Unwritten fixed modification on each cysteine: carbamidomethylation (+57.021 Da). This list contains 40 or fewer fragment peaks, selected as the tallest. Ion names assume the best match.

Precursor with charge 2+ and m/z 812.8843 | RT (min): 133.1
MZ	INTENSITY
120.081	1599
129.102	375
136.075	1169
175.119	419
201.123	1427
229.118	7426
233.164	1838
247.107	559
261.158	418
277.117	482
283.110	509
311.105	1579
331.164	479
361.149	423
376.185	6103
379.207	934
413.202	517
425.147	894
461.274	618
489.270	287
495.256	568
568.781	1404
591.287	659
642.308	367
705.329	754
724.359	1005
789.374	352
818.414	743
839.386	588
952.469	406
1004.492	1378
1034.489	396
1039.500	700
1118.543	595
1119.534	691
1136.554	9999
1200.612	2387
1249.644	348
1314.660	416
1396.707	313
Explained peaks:
175.119 y1
379.207 y3
591.287 y5
705.329 y6
818.414 y7
1004.492 y8
1200.612 y10
1314.660 y11
311.105 b2
425.147 b3
247.107 b2-CH4SO
361.149 b3-CH4SO
283.110 a2
120.081 immonium F
136.075 immonium Y
Top hit: M(ox)YNPVWINPDGFR 99%
Elemental formula: C75H105N19O20S | Measured neutral mass: 1623.754 Da

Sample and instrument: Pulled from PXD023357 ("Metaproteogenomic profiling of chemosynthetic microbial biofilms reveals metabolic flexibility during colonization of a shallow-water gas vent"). Conditions of this sample: organism: microbial mat metagenome (Epsilon- and Gammaproteobacteria); material: filamentous microbial biofilm; setting: shallow-water marine gas vent, about 3 m depth; extract: total protein, Laemmli buffer and urea, in-gel trypsin digest; method: label-free nanoLC-MS/MS, C18, Q Exactive HF, data-dependent acquisition. The proteins had been digested by trypsin.